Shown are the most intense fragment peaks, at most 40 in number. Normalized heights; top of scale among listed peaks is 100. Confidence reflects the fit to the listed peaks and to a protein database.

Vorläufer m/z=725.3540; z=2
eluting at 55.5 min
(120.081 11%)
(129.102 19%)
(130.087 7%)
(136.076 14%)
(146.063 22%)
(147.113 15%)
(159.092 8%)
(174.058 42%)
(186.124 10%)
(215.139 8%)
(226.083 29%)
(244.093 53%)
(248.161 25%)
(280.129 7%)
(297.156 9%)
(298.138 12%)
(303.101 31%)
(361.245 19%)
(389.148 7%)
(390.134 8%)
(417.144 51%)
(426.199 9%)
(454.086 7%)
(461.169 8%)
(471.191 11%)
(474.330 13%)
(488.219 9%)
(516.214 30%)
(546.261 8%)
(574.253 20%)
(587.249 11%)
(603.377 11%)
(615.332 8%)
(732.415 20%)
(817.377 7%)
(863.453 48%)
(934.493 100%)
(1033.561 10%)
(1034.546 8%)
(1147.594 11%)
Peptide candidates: {"(ac)-MENVAMEELITK": "99%"}
Elemental formula: C61H104N14O22S2
Theoretical neutral mass: 1448.6891 Da
Precursor mass error: +3.0 ppm
Explained intensity: 80%
Cleavages seen: 11 of 11
Neutral mass: 1448.693 Da
Residues whose order the peaks leave open: none
Interpreted peaks: 129.10 y1-H2O, 130.09 y1-NH3, 146.06 a1, 147.11 y1, 174.06 b1, 215.14 int. IT, 226.08 int. EN-H2O, 244.09 int. EN, 248.16 y2, 303.10 b2, 361.25 y3, 389.15 a3, 390.13 int. MEE, 417.14 b3, 461.17 int. AMEE, 474.33 y4, 488.22 a4, 516.21 b4, 587.25 b5, 603.38 y5, 732.42 y6, 863.45 y7, 934.49 y8, 1033.56 y9, 1147.59 y10

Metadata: This sample is of Homo sapiens origin. The fragmentation method was HCD.